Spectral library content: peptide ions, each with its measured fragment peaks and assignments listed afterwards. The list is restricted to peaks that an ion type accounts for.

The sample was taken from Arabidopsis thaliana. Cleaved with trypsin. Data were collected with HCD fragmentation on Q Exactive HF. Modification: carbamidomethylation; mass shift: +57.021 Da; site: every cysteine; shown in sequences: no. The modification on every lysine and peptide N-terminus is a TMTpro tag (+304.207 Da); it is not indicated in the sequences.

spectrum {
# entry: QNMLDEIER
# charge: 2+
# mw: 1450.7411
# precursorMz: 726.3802
m/z	abundance	annotation
175.119	100.0	y1
546.288	82.8	y4
305.214	23.7	tag ion
417.244	20.7	y3
906.468	17.6	b5
678.357	17.5	b3
1279.634	16.7	b8 13C2
102.055	16.0	immonium E
1035.512	13.2	b6
433.273	12.9	b1
158.092	12.8	y1-17
1278.632	11.7	b8 13C
287.135	11.7	y2-17
547.318	11.2	b2
1277.630	11.2	b8
112.087	9.9	immonium R-17
528.279	9.2	y4-18
304.161	9.1	y2
1019.480	9.1	y8
104.053	9.1	immonium M
661.315	8.7	y5
101.072	7.7	immonium Q
650.364	6.5	a3
}
Reliability: 99%

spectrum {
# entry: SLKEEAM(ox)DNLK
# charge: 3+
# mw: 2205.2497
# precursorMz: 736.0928
m/z	abundance	annotation
451.320	100.0	y1
305.215	60.9	tag ion
714.762	43.4	precursor-64(3+)
678.448	30.8	y3
392.247	26.1	b1
564.405	23.7	y2
505.332	20.8	b2
598.364	20.2	b5(2+)
633.881	15.6	b6(2+)
876.517	15.4	y5-64
793.476	13.0	y4
947.552	10.4	y6-64
533.843	10.2	b4(2+)
469.321	8.2	b3(2+)
102.056	7.5	immonium E
}
Reliability: 99%

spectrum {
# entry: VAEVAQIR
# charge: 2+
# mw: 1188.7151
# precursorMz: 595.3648
m/z	abundance	annotation
175.119	100.0	y1
305.214	98.8	tag ion
288.203	82.6	y2
604.363	38.0	b3
586.368	31.1	y5
158.092	26.9	y1-17
404.283	26.5	b1
101.072	26.3	immonium Q
786.448	21.9	y7
774.466	21.0	b5
703.433	20.9	b4
271.177	20.7	y2-17
102.056	20.2	immonium E
475.319	18.6	b2
376.287	15.5	a1
}
Reliability: 99%

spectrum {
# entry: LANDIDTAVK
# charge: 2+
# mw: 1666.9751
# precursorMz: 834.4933
m/z	abundance	annotation
451.320	100.0	y1
418.299	75.6	b1
718.406	73.9	b4
305.214	45.3	tag ion
946.517	43.9	b6
722.473	43.6	y4
550.389	37.0	y2
390.304	31.9	a1
489.336	27.9	b2
837.501	23.9	y5
1118.601	23.6	b8
621.428	22.5	y3
831.490	20.9	b5
1217.671	18.7	b9
1047.565	18.1	b7
950.584	16.7	y6
603.378	15.7	b3
1100.591	10.3	b8-18
1250.690	9.9	y9
1179.654	7.1	y8
825.984	6.3	precursor-17(2+)
1029.554	6.0	b7-18
1065.614	5.7	y7
825.490	4.6	precursor-18(2+)
301.114	4.5	internal AND
1090.609	4.2	a8
803.496	4.0	a5
}
Reliability: 99%